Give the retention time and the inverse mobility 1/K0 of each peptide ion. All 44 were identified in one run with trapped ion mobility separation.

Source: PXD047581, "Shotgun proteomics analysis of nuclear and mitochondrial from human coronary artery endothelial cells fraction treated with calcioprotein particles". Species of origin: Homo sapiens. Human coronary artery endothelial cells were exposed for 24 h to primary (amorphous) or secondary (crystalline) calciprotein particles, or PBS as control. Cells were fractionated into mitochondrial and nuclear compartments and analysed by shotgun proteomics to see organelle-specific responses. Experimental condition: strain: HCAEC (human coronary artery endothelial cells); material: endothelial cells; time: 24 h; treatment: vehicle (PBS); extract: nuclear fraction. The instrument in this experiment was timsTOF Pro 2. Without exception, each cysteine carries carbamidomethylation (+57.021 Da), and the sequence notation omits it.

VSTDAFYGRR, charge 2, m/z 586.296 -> 1/K0 0.938, RT 12.4 min
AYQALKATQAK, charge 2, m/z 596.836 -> 1/K0 0.936, RT 8.7 min
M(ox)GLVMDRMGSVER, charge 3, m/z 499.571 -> 1/K0 0.761, RT 19.9 min
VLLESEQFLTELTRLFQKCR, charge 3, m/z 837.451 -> 1/K0 1.050, RT 51.9 min
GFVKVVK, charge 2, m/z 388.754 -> 1/K0 0.760, RT 10.6 min
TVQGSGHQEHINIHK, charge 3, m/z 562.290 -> 1/K0 0.855, RT 7.9 min
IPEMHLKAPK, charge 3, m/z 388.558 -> 1/K0 0.737, RT 14.5 min
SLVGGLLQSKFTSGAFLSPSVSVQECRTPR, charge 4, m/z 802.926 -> 1/K0 1.050, RT 44.2 min
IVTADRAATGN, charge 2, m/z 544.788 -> 1/K0 0.823, RT 9.2 min
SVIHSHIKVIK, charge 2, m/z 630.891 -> 1/K0 0.985, RT 9.5 min
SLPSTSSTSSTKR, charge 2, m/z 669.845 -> 1/K0 0.987, RT 7.9 min
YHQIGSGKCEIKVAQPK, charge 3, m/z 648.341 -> 1/K0 0.930, RT 10.9 min
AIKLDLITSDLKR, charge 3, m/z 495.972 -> 1/K0 0.815, RT 30.4 min
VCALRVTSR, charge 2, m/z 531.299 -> 1/K0 0.883, RT 10.2 min
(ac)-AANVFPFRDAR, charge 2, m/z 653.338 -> 1/K0 0.965, RT 35.2 min
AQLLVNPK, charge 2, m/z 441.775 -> 1/K0 0.800, RT 16.3 min
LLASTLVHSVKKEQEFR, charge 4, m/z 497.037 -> 1/K0 0.824, RT 21.6 min
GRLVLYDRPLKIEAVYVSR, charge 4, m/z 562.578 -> 1/K0 0.865, RT 32.2 min
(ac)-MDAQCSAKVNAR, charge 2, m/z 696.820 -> 1/K0 0.990, RT 12.5 min
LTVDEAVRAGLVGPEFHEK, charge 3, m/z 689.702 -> 1/K0 0.945, RT 34.1 min
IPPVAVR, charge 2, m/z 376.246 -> 1/K0 0.748, RT 15.2 min
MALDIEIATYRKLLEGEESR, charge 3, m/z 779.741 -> 1/K0 0.956, RT 45.0 min
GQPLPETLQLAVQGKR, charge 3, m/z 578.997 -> 1/K0 0.849, RT 30.8 min
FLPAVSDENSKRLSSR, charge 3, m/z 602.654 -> 1/K0 0.883, RT 16.2 min
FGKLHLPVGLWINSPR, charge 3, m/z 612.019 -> 1/K0 0.878, RT 41.2 min
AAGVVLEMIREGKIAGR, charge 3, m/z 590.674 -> 1/K0 0.855, RT 32.2 min
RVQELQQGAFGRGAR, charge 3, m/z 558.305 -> 1/K0 0.848, RT 11.0 min
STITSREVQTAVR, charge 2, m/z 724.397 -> 1/K0 1.019, RT 12.4 min
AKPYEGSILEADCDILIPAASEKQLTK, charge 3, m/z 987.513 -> 1/K0 1.168, RT 39.6 min
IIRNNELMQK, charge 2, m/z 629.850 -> 1/K0 0.943, RT 10.9 min
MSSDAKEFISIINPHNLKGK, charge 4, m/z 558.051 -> 1/K0 0.824, RT 31.8 min
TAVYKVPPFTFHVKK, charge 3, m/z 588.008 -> 1/K0 0.900, RT 24.0 min
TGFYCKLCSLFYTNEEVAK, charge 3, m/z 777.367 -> 1/K0 1.018, RT 41.8 min
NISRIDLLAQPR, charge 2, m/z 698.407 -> 1/K0 1.012, RT 25.7 min
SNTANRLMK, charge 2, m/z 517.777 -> 1/K0 0.880, RT 8.0 min
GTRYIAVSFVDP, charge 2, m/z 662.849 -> 1/K0 0.942, RT 36.4 min
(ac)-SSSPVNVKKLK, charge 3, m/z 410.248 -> 1/K0 0.720, RT 12.2 min
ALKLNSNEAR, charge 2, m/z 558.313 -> 1/K0 0.930, RT 8.9 min
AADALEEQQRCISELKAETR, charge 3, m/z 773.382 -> 1/K0 0.980, RT 23.1 min
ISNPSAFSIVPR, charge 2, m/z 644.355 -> 1/K0 0.942, RT 32.3 min
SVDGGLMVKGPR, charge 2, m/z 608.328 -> 1/K0 0.962, RT 15.6 min
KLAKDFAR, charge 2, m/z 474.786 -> 1/K0 0.843, RT 7.8 min
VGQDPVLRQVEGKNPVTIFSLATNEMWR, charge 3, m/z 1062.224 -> 1/K0 1.085, RT 48.9 min
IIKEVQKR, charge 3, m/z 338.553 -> 1/K0 0.707, RT 7.3 min